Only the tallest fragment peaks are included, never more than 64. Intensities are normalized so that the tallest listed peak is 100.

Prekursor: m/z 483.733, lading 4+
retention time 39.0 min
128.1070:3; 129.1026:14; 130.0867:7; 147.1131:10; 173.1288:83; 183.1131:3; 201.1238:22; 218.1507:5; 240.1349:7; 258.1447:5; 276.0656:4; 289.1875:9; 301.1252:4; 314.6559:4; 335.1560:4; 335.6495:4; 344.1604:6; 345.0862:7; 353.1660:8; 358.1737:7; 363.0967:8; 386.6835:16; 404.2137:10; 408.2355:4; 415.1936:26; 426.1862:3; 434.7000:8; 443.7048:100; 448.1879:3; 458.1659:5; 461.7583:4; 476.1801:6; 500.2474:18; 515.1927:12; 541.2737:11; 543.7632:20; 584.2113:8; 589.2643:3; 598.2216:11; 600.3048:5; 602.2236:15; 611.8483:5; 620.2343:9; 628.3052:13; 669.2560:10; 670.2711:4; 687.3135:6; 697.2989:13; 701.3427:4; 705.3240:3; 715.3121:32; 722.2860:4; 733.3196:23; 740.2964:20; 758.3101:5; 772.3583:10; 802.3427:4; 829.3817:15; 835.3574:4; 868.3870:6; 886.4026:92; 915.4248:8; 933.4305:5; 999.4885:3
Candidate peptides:
#1 EKC(cam)DSIISIGGGSSHDAAK (0.99)
Modified residues: carbamidomethylation on C3
Chemical formula: C78H130N24O31S
Backbone bonds with an ion: 15 of 18
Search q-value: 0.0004
Peak assignments: {"y1": 147.1131, "y2": 218.1507, "y3": 289.1875, "y4": 404.2137, "y5": 541.2737, "y6": 628.3052, "y6^2+": 314.6559, "y7^2+": 358.1737, "y8": 772.3583, "y8^2+": 386.6835, "y9": 829.3817, "y9^2+": 415.1936, "y10": 886.4026, "y10^2+": 443.7048, "y11": 999.4885, "y11^2+": 500.2474, "y12^2+": 543.7632, "y13^2+": 600.3048, "b2": 258.1447, "b5": 620.2343, "b6": 733.3196, "b8": 933.4305, "y1-H2O": 129.1026, "y1-NH3": 130.0867, "y2-NH3": 201.1238, "y10-H2O": 868.3870, "y10-H2O^2+": 434.7000, "b2-H2O": 240.1349, "b4-H2O": 515.1927, "b5-H2O": 602.2236, "b6-H2O": 715.3121, "b8-H2O": 915.4248, "a6": 705.3240, "int(C(cam)D)": 276.0656, "int(C(cam)DS-H2O)": 345.0862, "int(C(cam)DS)": 363.0967, "int(C(cam)DSI)": 476.1801}

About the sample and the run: Peptides were generated by digestion with trypsin. The spectra come from Q Exactive, and fragmentation was by HCD.